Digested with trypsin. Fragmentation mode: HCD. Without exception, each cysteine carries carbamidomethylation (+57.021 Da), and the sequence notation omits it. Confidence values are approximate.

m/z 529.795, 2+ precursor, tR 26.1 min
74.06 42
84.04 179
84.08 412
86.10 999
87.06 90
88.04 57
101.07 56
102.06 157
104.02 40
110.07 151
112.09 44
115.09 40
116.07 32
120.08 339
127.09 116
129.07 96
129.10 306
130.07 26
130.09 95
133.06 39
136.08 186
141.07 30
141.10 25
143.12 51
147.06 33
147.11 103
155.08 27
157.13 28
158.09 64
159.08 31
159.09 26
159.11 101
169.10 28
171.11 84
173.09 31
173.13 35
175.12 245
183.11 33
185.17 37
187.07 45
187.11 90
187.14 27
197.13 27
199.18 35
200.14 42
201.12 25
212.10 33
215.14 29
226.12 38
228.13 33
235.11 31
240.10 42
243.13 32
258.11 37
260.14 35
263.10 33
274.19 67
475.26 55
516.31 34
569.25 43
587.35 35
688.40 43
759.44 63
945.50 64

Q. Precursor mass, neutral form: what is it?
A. Subtract 1.00728 from the m/z and multiply the result by 2: 1057.575 Da.

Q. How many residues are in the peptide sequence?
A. Residues: 10.

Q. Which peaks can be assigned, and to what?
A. 175.12 y1 +R, 274.19 y2 +V, 516.31 y4 +LE, 587.35 y5 +A, 688.40 y6 +T, 759.44 y7 +A, 945.50 y9 +GE, 171.11 b2 +IG, 158.09 y1-NH3, 143.12 a2, 240.10 GEA-H2O internal, 258.11 GEA internal, 74.06 Imm-T, 84.04 Imm-E-H2O, 86.10 Imm-L/I, 102.06 Imm-E, 112.09 Imm-R-NH3

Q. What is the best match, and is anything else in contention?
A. {"IGEATALEVR": 0.99}

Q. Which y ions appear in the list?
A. y1, y2, y4, y5, y6, y7 and y9.